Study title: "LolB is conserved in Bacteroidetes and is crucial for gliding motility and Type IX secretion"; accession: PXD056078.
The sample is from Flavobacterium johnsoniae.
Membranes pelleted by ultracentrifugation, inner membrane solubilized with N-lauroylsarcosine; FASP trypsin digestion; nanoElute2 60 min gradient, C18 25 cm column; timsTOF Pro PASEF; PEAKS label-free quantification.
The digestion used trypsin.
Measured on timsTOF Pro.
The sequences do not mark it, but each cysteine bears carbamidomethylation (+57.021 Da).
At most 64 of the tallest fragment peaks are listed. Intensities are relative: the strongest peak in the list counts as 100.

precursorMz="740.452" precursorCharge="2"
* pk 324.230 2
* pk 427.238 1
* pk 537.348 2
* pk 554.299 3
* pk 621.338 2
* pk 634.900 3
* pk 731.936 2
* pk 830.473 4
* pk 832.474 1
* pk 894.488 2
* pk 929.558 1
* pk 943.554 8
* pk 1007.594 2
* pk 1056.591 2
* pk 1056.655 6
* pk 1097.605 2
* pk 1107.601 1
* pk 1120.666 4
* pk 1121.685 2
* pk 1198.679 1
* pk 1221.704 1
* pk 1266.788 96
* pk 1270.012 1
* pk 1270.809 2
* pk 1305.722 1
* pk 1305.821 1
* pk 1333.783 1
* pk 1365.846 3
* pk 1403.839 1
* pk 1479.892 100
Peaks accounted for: 830.473 = y(7), 943.554 = y(8), 1056.655 = y(9), 1266.788 = y(11), 1365.846 = y(12), 537.348 = b(5), 1107.601 = b(10), 1333.783 = b(12), 731.936 = p-NH3^2, 1479.892 = p, 324.230 = internal-PLI
Possible sequences:
- NVPLILGERDILK (99%)
Modifications: none; Elemental formula: C67H118N18O19; Explained intensity: 87%; Neutral mass: 1478.889 Da